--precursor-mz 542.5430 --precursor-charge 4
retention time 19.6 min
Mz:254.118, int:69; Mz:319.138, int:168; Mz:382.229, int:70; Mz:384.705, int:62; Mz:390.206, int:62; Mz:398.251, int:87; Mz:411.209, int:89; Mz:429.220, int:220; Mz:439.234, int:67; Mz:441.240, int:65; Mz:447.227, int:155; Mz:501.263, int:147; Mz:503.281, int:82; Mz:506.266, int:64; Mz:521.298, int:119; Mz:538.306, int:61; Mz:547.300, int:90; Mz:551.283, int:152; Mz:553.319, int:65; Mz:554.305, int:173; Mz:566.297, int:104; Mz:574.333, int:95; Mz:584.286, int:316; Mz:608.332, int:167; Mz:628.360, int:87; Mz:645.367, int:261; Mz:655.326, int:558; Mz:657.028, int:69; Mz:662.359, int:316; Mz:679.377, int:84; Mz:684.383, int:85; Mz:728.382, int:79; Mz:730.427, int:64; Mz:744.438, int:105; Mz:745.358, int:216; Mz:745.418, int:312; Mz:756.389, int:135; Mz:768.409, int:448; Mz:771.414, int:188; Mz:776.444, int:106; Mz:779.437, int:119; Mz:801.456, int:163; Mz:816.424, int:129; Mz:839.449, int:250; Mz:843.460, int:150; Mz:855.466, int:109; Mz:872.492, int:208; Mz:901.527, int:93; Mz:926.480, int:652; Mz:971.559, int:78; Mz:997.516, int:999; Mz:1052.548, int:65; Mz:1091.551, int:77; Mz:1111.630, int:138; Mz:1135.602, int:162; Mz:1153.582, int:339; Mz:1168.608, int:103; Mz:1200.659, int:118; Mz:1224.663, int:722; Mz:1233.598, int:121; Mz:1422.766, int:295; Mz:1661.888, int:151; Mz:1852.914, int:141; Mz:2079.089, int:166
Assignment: AQAAFQKVVAGVASALAHKYH
Conf.: very strong, 99%
PTMs: none | Monoisotopic mass: 2166.1698 Da | Precursor error: -12.4 ppm | Explained intensity: 58% | Backbone bonds with an ion: 12 of 20 | Order taken from the database: A1-K7, G11-V12, Y20-H21
Identified fragments:
- b3-17, 254.118
- y2, 319.138
- y6^2, 384.705
- y3-18, 429.220
- y3, 447.227
- p-17^4, 538.306
- b18^3, 574.333
- y4, 584.286
- y5, 655.326
- y13^2, 662.359
- b7-17, 728.382
- b7, 745.418
- y6, 768.409
- y7, 839.449
- y8, 926.480
- y9, 997.516
- y11-18, 1135.602
- y11, 1153.582
- y12, 1224.663
- y14, 1422.766
- y16-17, 1661.888
- y20-17, 2079.089

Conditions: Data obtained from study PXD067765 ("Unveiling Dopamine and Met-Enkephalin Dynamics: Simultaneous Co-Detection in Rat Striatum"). Sample: Rattus norvegicus. Sample details: material: striatal slice releasate; extract: C18 microbead capture. No protease step here; the peptides were measured undigested. These spectra were measured on timsTOF Pro 2.